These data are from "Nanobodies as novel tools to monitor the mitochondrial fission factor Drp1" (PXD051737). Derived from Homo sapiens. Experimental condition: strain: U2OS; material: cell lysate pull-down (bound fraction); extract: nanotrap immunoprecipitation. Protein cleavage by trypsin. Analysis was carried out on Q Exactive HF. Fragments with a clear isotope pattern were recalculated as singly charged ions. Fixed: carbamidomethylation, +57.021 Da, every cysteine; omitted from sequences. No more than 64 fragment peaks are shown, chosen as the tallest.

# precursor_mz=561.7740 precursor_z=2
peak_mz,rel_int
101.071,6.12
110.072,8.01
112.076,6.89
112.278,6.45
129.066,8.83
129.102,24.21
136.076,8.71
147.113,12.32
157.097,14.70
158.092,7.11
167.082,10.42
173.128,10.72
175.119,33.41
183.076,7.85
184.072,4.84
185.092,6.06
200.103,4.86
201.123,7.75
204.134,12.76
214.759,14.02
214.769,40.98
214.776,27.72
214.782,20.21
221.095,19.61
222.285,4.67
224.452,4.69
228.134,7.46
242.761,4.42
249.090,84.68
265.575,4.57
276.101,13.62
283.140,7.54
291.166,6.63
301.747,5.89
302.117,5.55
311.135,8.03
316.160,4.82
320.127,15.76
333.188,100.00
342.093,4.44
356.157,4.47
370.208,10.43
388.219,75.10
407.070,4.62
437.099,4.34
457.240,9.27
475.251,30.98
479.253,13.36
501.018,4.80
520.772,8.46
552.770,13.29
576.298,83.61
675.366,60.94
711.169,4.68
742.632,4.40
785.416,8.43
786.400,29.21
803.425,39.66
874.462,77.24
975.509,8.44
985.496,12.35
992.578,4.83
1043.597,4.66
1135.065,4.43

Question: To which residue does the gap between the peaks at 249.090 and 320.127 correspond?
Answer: Subtraction gives 71.037, which matches the residue mass of alanine (A) (71.037).

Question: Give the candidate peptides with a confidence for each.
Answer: M(ox)TAQVTSPSGK
Probability: 0.99
Lower-ranked matches: none close

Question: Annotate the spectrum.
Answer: 147.113 y1 +K, 204.134 y2 +G, 291.166 y3 +S, 388.219 y4 +P, 475.251 y5 +S, 576.298 y6 +T, 675.366 y7 +V, 803.425 y8 +Q, 874.462 y9 +A, 975.509 y10 +T, 249.090 b2 +M(ox)T, 320.127 b3 +A, 129.102 y1-H2O, 370.208 y4-H2O, 457.240 y5-H2O, 785.416 y8-H2O, 786.400 y8-NH3, 479.253 y10-H2O++, 185.092 b2-CH4SO, 302.117 b3-H2O, 221.095 a2, 552.770 parent-H2O++, 173.128 internal-VT-CO, 200.103 internal-AQ, 201.123 internal-VT, 228.134 internal-QV, 101.071 imm Q

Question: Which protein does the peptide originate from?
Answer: Filamin-A (FLNA, P21333), residues 2174 to 2184 (shared; other genes: 1).

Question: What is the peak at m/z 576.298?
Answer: That's y6 at m/z 576.298, in other words the last 6 residues (TSPSGK), charge 1+.